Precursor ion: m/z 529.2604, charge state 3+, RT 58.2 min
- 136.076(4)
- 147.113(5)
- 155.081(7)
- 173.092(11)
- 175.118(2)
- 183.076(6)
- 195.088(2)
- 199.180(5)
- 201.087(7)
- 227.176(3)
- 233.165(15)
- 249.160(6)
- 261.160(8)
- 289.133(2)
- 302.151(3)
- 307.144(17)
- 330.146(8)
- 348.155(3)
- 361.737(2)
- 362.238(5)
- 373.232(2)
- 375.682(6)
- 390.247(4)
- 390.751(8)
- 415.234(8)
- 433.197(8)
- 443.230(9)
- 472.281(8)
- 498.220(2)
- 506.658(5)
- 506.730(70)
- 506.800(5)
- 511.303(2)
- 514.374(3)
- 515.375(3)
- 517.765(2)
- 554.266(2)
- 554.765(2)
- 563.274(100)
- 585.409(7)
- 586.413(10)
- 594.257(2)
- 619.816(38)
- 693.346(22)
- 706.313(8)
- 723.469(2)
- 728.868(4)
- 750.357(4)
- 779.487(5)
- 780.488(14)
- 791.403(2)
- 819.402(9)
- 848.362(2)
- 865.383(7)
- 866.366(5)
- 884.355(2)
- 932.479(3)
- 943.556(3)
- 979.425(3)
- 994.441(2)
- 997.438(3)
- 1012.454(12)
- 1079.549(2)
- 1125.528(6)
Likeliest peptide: EAFLLFDRTGEC(cam)K
Est. probability: 99%
Not ruled out: none
Error: -0.8 ppm
Explained intensity: 71%
Cleavages seen: 10 of 12
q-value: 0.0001
Source protein: Myosin light chain 1/3, skeletal muscle isoform (Myl1, P05977)
Protein positions: 51-63
Species: Mus musculus
Neutral mass: 1584.759 Da
Order not shown by the fragments: T9-E11
Identified fragments: 563.27 (y9++), 506.73 (y8++), 619.82 (y10++), 693.35 (y11++), 307.14 (y2), 233.17 (int FL-CO), 1012.45 (y8), 173.09 (a2), 443.23 (b4-H2O), 330.15 (b3-H2O), 261.16 (int FL), 433.20 (y7++), 865.38 (y7), 201.09 (b2), 183.08 (b2-H2O), 1125.53 (y9), 375.68 (y6++), 199.18 (int LL-CO), 147.11 (y1), 750.36 (y6), 728.87 (y12++), 348.16 (b3), 227.18 (int LL), 554.77 (y9-NH3++), 594.26 (y5), 289.13 (y2-H2O), 994.44 (y8-H2O), 554.27 (y9-H2O++), 848.36 (y7-NH3), 498.22 (y8-NH3++)

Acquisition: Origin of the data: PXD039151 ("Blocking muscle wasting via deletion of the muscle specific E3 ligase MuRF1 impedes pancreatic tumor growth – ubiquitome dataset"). The analysed material came from Mus musculus. Sample details: material: tibialis anterior muscle (pooled); extract: diGly (K-ε-GG) ubiquitin remnant peptide enrichment. Enzyme: trypsin. These are HCD spectra acquired on Orbitrap Fusion Lumos.